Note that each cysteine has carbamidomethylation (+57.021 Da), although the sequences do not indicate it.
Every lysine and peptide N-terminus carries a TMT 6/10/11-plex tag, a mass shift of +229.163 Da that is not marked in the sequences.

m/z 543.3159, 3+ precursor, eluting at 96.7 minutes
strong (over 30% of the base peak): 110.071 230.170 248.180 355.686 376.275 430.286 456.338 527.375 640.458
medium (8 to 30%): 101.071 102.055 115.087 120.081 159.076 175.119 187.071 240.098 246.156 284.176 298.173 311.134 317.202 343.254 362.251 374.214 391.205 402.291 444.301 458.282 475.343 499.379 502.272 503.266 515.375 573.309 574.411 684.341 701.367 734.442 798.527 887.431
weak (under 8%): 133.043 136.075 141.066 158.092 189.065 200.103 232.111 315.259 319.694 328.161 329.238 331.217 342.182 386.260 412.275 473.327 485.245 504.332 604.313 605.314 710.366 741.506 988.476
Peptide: LLAITGEQAQQAR
Reliability: high
PTMs: only the fixed ones
Chemical formula: C67[13C]4H123N20[15N]O22
Theoretical neutral mass: 1626.9256 Da
Mass error: +0.2 ppm
Intensity explained: 45%
Cleavages seen: 12 of 12
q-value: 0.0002
Protein match: Alanine--tRNA ligase, mitochondrial (Aars2, Q14CH7)
Residues: 773-785
Species: Mus musculus
Neutral mass: 1626.926 Da
Peak identities:
101.07,immonium Q
102.06,immonium E
158.09,y1-NH3
175.12,y1
230.17,tag ion
246.16,y2
315.26,a1
328.16,internal QAQ
343.25,b1
374.21,y3
456.34,b2
485.25,y4-NH3
499.38,a3
502.27,y4
527.38,b3
573.31,y5
640.46,b4
684.34,y6-NH3
701.37,y6
741.51,b5
798.53,b6
887.43,y8
988.48,y9

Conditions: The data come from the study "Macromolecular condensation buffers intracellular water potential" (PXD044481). This one is from Mus musculus. Enzyme used for proteolysis: trypsin. The instrument was Q Exactive, and the fragmentation method was HCD.